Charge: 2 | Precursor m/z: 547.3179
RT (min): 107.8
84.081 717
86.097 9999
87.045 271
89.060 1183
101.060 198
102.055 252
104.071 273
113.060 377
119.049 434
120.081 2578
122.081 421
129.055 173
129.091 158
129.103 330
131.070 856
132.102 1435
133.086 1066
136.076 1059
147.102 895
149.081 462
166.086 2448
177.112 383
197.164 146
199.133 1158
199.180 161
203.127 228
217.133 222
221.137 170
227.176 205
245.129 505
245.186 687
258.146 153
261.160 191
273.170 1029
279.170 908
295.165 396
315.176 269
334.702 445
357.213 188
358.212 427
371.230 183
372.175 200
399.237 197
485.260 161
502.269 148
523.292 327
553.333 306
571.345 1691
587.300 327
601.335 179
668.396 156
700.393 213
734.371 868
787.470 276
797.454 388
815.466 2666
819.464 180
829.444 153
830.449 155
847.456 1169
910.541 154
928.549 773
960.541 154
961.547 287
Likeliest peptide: KEVTLPFLF
How sure: 0.99
Modified residues: none
Elemental formula: C55H84N10O13
Calculated mass: 1092.6219 Da
Precursor error: -0.6 ppm
Share of listed intensity explained: 58%
Bond coverage: 6 of 8
Precursor neutral mass: 1092.621 Da
Residues the ladder does not order: K1-E2, T4-L5
Fragment annotation:
Imm-K-NH3 84.081
Imm-L/I 86.097
Imm-E 102.055
Imm-F 120.081
y1 166.086
internal PF-CO 217.133
internal PF 245.129
b2 258.146
y2-H2O 261.160
y2 279.170
b6^2+ 334.702
b3 357.213
internal LPF 358.212
y4 523.292
b5-H2O 553.333
b5 571.345
b6 668.396
a7 787.470
b7-H2O 797.454
b7 815.466
b8-H2O 910.541
b8 928.549

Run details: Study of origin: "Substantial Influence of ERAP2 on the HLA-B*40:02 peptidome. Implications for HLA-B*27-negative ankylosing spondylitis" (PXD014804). The origin of the sample is Homo sapiens. Conditions of this sample: strain: HMy2.C1R transfected with HLA-B*40:02; material: B lymphoblastoid cells; extract: HLA class I-bound peptides (W6/32 immunoaffinity, acid elution). A protease was not used on the sample before the peptides were measured. Instrument used: Q Exactive. Fragmentation used: HCD.